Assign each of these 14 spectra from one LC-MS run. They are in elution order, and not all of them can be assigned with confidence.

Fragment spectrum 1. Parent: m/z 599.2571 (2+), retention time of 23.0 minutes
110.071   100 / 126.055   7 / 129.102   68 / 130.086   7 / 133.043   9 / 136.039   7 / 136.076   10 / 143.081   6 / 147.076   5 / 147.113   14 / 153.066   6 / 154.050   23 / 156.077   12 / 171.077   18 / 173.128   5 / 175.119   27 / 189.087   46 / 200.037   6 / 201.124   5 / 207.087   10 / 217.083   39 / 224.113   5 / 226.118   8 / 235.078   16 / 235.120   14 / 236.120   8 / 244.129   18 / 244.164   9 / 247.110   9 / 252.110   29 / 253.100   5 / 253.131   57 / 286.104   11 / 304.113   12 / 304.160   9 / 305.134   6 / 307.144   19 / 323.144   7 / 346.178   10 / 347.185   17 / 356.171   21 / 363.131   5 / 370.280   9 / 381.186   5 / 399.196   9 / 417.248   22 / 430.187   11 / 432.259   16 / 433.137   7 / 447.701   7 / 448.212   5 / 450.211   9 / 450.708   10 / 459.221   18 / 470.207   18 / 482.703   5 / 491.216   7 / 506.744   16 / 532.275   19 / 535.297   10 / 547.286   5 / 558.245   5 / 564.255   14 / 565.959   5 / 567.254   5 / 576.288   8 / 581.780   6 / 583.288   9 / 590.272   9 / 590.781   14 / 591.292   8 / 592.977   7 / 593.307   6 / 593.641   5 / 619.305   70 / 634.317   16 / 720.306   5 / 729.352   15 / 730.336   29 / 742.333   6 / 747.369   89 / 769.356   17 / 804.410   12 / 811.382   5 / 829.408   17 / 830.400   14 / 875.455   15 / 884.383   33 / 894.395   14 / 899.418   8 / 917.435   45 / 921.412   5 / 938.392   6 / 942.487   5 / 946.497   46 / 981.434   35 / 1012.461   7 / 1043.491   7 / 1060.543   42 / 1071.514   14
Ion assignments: 175.119 = y1, 304.160 = y2, 417.248 = y3, 532.275 = y4, 619.305 = y5, 747.369 = y6, 894.395 = y7, 447.701 = y7^2, 981.434 = y8, 491.216 = y8^2, 217.083 = b2, 304.113 = b3, 729.352 = y6-H2O, 730.336 = y6-NH3, 830.400 = y7-CH4SO, 917.435 = y8-CH4SO, 459.221 = y8-CH4SO^2, 482.703 = y8-NH3^2, 286.104 = b3-H2O, 433.137 = b4-H2O, 189.087 = a2, 567.254 = p-CH4SO^2, 363.131 = int. SM[Oxidation]Q
Suggested sequence: SESM[Oxidation]QSDLER 0.99
Modified residues: oxidation on M4
Monoisotopic mass: 1196.4979 Da
Precursor error: +1.4 ppm
Bond coverage: 8 of 9
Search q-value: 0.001

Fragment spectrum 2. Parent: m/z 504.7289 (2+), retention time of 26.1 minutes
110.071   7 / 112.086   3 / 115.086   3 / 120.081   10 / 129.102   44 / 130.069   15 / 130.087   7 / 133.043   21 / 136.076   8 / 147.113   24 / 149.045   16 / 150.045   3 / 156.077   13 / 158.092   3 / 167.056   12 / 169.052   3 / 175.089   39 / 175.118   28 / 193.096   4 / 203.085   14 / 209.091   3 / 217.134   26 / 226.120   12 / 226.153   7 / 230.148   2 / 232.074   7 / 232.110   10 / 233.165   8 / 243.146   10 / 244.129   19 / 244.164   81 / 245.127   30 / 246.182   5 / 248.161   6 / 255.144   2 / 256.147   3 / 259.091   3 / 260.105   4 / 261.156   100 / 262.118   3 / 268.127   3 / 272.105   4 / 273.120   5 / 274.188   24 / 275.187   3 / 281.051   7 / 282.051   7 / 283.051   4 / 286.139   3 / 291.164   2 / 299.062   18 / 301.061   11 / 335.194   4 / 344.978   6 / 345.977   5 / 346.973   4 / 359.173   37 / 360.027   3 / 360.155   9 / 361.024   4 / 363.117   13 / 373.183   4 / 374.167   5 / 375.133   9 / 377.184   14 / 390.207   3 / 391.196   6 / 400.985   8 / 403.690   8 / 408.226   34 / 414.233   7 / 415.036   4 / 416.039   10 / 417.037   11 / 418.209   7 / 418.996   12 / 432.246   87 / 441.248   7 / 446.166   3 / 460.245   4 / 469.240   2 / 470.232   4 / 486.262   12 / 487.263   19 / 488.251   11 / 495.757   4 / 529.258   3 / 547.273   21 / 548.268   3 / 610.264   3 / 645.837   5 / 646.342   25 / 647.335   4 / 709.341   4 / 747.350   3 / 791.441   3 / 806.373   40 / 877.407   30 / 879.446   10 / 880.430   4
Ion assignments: 147.113 = y1, 248.161 = y2, 335.194 = y3, 432.246 = y4, 547.273 = y5, 646.342 = y6, 806.373 = y7, 403.690 = y7^2, 877.407 = y8, 203.085 = b2, 363.117 = b3, 129.102 = y1-H2O, 130.087 = y1-NH3, 230.148 = y2-H2O, 414.233 = y4-H2O, 529.258 = y5-H2O, 175.089 = a2, 268.127 = int. PST-H2O, 286.139 = int. PST, 375.133 = int. C[Carbamidomethyl]VD, 133.043 = immonium C(cam)
Suggested sequence: MAC[Carbamidomethyl]VDPSTK 0.99
Modified residues: carbamidomethylation on C3
Monoisotopic mass: 1007.4416 Da
Precursor error: +1.6 ppm
Bond coverage: 8 of 8
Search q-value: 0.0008

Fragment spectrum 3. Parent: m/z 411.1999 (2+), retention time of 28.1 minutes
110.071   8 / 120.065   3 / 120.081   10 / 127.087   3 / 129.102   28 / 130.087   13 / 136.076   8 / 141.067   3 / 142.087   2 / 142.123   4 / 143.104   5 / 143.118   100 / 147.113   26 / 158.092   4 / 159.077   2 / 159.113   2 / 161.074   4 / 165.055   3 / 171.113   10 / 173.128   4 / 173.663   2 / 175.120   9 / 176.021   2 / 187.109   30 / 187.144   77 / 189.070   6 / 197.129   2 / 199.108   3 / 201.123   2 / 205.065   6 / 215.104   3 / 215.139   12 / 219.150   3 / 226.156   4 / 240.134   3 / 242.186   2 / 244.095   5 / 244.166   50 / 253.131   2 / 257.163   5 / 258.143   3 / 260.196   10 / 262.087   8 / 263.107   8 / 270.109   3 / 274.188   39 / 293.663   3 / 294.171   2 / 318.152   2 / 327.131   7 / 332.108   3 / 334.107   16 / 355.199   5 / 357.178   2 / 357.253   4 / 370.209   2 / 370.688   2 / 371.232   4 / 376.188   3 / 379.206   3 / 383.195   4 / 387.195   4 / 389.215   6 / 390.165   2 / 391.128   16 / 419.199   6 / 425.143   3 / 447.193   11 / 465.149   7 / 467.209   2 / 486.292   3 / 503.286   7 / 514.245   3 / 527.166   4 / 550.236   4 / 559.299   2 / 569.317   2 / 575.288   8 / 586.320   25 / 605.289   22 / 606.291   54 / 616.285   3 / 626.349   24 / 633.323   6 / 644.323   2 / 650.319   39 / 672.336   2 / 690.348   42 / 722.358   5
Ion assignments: 147.113 = y1, 244.166 = y2, 357.253 = y3, 486.292 = y4, 633.323 = y5, 690.348 = y6, 189.070 = b2, 465.149 = b4, 129.102 = y1-H2O, 130.087 = y1-NH3, 226.156 = y2-H2O, 626.349 = y6-CH4SO, 672.336 = y6-H2O, 161.074 = a2
Suggested sequence: MGM[Oxidation]EIPK 0.99
Modified residues: oxidation on M3
Monoisotopic mass: 820.3823 Da
Precursor error: +3.6 ppm
Bond coverage: 6 of 6
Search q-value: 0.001

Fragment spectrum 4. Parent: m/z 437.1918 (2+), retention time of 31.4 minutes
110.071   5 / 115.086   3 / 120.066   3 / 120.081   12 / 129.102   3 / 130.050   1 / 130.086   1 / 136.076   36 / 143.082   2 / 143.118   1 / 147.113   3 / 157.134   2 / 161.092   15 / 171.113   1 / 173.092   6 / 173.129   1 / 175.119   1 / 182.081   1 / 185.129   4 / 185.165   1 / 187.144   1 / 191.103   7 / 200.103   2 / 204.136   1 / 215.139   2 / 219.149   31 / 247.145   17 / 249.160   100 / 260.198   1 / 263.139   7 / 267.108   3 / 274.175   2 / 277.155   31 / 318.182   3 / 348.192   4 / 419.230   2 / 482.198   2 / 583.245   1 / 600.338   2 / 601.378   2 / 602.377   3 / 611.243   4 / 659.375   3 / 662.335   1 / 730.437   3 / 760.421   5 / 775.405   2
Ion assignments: none
Suggested sequence: unknown

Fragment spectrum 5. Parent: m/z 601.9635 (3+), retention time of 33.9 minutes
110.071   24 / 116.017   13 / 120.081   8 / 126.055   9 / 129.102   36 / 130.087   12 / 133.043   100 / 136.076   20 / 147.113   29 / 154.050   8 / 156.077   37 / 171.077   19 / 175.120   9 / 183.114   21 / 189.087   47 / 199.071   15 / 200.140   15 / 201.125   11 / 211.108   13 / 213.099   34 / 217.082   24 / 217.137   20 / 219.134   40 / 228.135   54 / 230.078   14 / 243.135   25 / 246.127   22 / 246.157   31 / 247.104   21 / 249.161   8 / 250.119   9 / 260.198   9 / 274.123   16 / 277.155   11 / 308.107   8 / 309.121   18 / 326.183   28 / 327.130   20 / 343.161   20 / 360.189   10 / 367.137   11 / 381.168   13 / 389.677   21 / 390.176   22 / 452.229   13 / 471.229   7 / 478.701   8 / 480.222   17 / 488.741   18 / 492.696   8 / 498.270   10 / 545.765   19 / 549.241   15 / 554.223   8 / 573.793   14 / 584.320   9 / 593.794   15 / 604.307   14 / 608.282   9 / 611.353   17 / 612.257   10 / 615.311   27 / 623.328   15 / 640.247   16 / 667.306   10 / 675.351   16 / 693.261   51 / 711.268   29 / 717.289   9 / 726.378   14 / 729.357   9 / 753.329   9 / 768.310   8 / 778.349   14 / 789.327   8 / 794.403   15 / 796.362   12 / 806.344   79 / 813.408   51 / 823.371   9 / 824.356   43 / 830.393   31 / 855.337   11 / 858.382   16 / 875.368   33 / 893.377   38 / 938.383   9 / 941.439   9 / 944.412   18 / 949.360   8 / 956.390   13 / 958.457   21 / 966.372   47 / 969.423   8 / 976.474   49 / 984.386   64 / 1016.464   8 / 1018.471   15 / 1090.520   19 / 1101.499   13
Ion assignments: 175.120 = y1, 246.157 = y2, 604.307 = y5, 675.351 = y6, 452.229 = y8^2, 1018.471 = y9, 573.793 = y10^2, 623.328 = y11^2, 794.403 = y14^2, 217.082 = b2, 1016.464 = b9, 199.071 = b2-H2O, 189.087 = a2
Suggested sequence: SEDNIVKDDLADKDAR 0.90
Modified residues: none
Monoisotopic mass: 1802.8646 Da
Precursor error: +2.2 ppm
Bond coverage: 10 of 15
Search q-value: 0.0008
Likely interfering peptide: LNYSDHDVIK [z=2] - 147.113 = y1, 228.135 = b2, 260.198 = y2, 611.353 = y5, 726.378 = y6, 813.408 = y7, 944.412 = b8, 976.474 = y8, 1090.520 = y9

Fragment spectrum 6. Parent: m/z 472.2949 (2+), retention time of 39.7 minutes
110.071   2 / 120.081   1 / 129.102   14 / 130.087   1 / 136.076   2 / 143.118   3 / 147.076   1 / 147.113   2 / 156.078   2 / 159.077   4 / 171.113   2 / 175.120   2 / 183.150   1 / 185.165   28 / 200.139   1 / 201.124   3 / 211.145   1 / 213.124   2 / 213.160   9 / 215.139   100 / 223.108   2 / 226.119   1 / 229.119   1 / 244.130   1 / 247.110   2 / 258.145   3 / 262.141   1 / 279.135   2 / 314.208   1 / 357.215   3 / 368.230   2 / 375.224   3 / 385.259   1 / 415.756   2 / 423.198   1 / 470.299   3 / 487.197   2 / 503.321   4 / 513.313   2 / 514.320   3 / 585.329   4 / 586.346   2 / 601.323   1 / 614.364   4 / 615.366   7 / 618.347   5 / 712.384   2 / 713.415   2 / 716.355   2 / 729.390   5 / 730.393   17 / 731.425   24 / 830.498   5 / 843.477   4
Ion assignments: 147.113 = y1, 262.141 = y2, 375.224 = y3, 503.321 = y4, 618.347 = y5, 731.425 = y6, 830.498 = y7, 415.756 = y7^2, 213.160 = b2, 129.102 = y1-H2O, 130.087 = y1-NH3, 244.130 = y2-H2O, 357.215 = y3-H2O, 601.323 = y5-NH3, 713.415 = y6-H2O, 185.165 = a2, 470.299 = int. LDKL
Suggested sequence: LVLDKLDK 0.99
Modified residues: none
Monoisotopic mass: 942.5750 Da
Precursor error: +0.3 ppm
Bond coverage: 7 of 7
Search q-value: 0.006

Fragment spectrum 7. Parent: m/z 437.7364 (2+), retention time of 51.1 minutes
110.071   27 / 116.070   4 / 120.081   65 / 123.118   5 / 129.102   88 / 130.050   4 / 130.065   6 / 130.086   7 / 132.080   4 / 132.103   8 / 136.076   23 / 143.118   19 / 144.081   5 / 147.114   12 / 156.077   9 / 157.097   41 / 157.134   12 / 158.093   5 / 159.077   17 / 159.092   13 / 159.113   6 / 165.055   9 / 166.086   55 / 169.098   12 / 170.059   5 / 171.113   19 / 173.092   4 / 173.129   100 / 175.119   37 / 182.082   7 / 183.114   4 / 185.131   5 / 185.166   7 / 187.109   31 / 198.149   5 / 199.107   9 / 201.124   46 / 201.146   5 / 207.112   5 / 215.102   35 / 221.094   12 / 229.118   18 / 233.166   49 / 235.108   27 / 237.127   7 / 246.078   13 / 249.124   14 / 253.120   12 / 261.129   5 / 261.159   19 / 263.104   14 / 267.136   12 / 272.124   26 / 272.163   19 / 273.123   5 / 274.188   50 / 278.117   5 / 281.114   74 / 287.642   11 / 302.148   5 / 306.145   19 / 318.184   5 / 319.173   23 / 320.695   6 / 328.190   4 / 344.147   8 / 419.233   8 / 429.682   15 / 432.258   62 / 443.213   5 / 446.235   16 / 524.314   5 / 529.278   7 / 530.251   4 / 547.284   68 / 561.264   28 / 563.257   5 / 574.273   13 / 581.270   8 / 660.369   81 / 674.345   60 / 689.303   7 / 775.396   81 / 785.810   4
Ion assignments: 175.119 = y1, 319.173 = y3, 432.258 = y4, 547.284 = y5, 660.369 = y6, 775.396 = y7, 215.102 = b2, 328.190 = b3, 443.213 = b4, 158.093 = y1-NH3, 302.148 = y3-NH3, 529.278 = y5-H2O, 187.109 = a2, 344.147 = int. DLD
Suggested sequence: VDLDISGR 0.90
Modified residues: none
Monoisotopic mass: 873.4556 Da
Precursor error: +3.0 ppm
Bond coverage: 6 of 7
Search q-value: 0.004

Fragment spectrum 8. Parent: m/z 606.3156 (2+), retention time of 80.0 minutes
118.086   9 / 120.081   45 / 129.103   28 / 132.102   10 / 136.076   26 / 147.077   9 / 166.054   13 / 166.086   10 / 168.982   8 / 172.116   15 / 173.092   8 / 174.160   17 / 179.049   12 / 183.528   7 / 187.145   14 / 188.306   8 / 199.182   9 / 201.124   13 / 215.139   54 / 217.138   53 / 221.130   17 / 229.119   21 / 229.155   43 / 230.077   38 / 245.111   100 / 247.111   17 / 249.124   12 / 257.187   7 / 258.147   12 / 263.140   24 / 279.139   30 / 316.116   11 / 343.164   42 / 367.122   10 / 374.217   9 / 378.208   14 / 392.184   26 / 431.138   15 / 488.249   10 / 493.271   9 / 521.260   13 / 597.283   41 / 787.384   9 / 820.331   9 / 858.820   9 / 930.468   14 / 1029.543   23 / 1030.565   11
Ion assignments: none
Suggested sequence: not identified

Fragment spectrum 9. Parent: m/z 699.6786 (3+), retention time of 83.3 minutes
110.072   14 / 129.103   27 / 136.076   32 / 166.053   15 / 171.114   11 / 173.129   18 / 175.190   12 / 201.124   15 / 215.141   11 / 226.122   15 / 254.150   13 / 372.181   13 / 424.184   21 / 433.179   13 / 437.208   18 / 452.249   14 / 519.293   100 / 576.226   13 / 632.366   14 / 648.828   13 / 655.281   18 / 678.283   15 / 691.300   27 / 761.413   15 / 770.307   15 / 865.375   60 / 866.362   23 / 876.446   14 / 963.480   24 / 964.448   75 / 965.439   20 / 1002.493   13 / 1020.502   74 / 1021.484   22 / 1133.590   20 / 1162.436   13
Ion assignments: 519.293 = y5, 632.366 = y6, 761.413 = y7, 876.446 = y8, 963.480 = y9, 1020.502 = y10, 1133.590 = y11, 865.375 = b8, 964.448 = b9, 129.103 = y1-H2O, 1002.493 = y10-H2O, 576.226 = b5-NH3, 424.184 = b8-H2O^2, 171.114 = int. IG, 136.076 = immonium Y
Suggested sequence: KYDADQSGVIGSDELPGAFK 0.90
Modified residues: none
Monoisotopic mass: 2096.0062 Da
Precursor error: +3.7 ppm
Bond coverage: 8 of 19
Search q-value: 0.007

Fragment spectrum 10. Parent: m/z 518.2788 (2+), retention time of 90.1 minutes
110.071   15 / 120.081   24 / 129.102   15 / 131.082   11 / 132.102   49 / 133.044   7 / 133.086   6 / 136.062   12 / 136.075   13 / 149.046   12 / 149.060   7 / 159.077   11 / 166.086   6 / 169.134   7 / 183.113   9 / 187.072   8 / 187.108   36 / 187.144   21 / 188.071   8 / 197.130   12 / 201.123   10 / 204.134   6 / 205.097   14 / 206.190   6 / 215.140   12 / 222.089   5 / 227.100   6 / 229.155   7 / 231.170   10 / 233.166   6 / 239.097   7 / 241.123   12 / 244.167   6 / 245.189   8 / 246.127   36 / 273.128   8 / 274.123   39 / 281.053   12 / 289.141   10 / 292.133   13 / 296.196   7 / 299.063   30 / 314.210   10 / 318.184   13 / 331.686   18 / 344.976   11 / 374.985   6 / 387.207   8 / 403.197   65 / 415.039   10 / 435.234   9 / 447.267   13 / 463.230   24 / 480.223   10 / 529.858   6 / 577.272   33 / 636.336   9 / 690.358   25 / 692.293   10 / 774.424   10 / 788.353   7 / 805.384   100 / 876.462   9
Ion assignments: none
Suggested sequence: none found

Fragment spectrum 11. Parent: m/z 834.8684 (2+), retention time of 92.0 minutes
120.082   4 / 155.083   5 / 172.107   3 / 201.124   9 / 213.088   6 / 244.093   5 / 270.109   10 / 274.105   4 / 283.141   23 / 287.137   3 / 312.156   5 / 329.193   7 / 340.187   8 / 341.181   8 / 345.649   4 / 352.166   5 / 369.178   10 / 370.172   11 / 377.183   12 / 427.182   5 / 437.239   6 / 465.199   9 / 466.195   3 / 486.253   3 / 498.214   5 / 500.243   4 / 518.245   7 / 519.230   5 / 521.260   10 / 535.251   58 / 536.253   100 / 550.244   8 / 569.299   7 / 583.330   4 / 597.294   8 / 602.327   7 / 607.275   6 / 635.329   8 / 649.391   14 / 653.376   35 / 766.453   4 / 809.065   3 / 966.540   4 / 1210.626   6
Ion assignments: none
Suggested sequence: unassigned

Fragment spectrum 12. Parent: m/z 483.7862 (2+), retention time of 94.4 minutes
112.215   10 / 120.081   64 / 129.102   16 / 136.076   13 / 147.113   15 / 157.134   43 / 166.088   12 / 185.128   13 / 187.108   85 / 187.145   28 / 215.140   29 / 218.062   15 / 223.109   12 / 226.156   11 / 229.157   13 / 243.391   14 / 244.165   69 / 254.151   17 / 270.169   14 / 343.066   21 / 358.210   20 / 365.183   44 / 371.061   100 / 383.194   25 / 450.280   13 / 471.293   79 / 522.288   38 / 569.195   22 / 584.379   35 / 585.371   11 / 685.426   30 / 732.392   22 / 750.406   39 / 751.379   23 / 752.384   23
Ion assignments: 147.113 = y1, 244.165 = y2, 358.210 = y3, 471.293 = y4, 584.379 = y5, 685.426 = y6, 383.194 = b4, 129.102 = y1-H2O, 226.156 = y2-H2O, 365.183 = b4-H2O, 254.151 = a3
Suggested sequence: [Gln->pyro-Glu]-QGITIINPK 0.98
Modified residues: cyclisation to pyroglutamate on the N-terminus
Monoisotopic mass: 965.5546 Da
Precursor error: +3.4 ppm
Bond coverage: 6 of 8
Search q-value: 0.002

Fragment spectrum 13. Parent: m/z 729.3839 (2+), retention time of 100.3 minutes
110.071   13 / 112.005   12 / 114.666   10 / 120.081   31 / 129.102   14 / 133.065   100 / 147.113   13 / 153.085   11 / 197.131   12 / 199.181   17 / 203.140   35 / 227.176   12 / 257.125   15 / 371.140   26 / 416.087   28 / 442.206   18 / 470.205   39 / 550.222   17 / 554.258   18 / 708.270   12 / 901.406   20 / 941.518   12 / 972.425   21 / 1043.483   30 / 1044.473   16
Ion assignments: none
Suggested sequence: no peptide assigned

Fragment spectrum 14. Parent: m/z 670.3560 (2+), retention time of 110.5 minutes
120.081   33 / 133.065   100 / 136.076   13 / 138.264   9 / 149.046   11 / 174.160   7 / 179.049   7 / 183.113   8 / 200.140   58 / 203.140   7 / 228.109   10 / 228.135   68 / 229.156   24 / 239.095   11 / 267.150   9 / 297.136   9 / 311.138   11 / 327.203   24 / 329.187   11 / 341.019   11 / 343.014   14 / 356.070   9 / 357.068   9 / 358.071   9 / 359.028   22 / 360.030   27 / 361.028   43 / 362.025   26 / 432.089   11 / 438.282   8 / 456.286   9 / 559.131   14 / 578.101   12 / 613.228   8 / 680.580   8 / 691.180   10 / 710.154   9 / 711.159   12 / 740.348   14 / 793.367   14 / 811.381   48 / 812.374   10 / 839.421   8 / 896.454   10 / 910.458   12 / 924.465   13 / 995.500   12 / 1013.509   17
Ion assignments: none
Suggested sequence: unidentified

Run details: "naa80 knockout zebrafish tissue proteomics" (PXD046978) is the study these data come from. organism=Danio rerio. Zebrafish carrying CRISPR knockout alleles of naa80, the actin N-terminal acetyltransferase, were used to test whether Naa80 acetylates actins in vivo. Skeletal muscle, heart and gut from wild-type, heterozygous and homozygous (two allele) adult fish were analysed by shotgun proteomics to read actin N-terminal acetylation status. Recorded for this sample: material: gut; genotype: wild type. The digestion used trypsin. Instrument: Orbitrap Exploris 480 (fragmentation by HCD).